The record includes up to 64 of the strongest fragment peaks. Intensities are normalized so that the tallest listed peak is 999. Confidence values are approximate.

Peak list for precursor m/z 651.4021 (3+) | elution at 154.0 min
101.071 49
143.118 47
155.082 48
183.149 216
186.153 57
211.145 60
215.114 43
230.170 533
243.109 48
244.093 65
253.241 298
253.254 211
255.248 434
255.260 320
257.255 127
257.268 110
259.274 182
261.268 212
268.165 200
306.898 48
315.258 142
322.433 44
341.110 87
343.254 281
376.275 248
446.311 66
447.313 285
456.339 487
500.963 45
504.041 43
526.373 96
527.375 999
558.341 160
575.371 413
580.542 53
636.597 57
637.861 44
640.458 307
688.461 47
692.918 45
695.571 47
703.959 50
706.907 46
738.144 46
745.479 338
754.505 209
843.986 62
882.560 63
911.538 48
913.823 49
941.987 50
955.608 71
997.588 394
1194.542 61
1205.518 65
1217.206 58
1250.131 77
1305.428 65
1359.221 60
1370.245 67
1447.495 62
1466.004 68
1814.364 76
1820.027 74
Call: (+229.16)-LLAINQDPLGIQAK(+229.16)
Confidence in the match: very high, 99%
Competing matches: none
Formula: C83[13C]8H156N20[15N]2O24
Precursor mass error: -1.4 ppm
Explained intensity: 60%
Annotation: {"101.071": "Imm-Q", "183.149": "int(PL-CO)", "211.145": "int(PL)", "215.114": "int(NQ-CO)", "230.170": "cleaved tag", "243.109": "int(NQ)", "244.093": "int(QD)", "268.165": "int(PLG)", "315.258": "a1", "343.254": "b1", "376.275": "y1", "447.313": "y2", "456.339": "b2", "527.375": "b3", "558.341": "y3-NH3", "575.371": "y3", "640.458": "b4", "688.461": "y4", "745.479": "y5", "754.505": "b5", "882.560": "b6", "955.608": "y7", "997.588": "b7"}

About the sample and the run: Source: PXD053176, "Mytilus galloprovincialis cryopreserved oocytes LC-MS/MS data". The sample was sourced from Mytilus galloprovincialis. Conditions of this sample: material: oocytes; multiplexed conditions: seawater control, DMSO 1.5 M, ethylene glycol 1.5 M, each cryoprotectant with flash freezing or monitored slow freezing; fraction: 7. Cleaved with trypsin. Recorded on LTQ Orbitrap Elite.